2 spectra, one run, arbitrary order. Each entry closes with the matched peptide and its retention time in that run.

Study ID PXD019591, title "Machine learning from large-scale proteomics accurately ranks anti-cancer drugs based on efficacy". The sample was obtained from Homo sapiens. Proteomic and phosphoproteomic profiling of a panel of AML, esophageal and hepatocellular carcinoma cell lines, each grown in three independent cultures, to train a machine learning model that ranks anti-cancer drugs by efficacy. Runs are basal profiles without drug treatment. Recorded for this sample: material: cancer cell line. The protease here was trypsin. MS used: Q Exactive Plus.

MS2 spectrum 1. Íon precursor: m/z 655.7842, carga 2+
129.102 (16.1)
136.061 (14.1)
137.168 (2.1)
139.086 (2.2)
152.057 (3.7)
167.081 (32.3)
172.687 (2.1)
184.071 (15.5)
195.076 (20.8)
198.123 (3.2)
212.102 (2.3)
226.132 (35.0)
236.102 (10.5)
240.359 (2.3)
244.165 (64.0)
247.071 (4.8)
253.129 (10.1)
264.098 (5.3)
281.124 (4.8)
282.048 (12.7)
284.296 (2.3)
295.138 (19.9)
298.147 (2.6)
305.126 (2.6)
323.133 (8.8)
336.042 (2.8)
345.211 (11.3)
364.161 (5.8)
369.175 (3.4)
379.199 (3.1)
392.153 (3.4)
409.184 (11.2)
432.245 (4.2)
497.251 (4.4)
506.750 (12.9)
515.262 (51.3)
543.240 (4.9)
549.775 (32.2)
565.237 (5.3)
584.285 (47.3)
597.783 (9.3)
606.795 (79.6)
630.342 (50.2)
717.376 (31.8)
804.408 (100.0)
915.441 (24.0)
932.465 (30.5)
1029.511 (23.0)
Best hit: NS[+79.9663]PQSSPTSTPK
Probability: 99%
Peaks accounted for: 129.102 (y1-H2O), 184.071 (b2-H3PO4), 244.165 (y2), 281.124 (b3-H3PO4), 282.048 (b2), 345.211 (y3), 409.184 (b4-H3PO4), 432.245 (y4), 506.750 (y10-NH3²⁺), 515.262 (y10²⁺), 549.775 (y11-H3PO4²⁺), 606.795 (precursor-H3PO4²⁺), 630.342 (y6), 717.376 (y7), 804.408 (y8), 915.441 (y9-NH3), 932.465 (y9), 1029.511 (y10)
Eluted at 23.3 min

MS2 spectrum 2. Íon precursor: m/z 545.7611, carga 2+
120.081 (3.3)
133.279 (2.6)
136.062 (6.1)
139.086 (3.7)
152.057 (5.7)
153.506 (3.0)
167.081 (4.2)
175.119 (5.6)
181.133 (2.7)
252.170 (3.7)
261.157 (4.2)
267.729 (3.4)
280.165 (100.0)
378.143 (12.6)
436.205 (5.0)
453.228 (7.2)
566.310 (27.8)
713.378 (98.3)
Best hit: S[+79.9663]PLFIFMR
Probability: 99%
Peaks accounted for: 120.081 (immonium F), 167.081 (b2-H3PO4), 175.119 (y1), 261.157 (LF internal), 280.165 (b3-H3PO4), 378.143 (b3), 436.205 (y3-NH3), 453.228 (y3), 566.310 (y4), 713.378 (y5)
Eluted at 70.9 min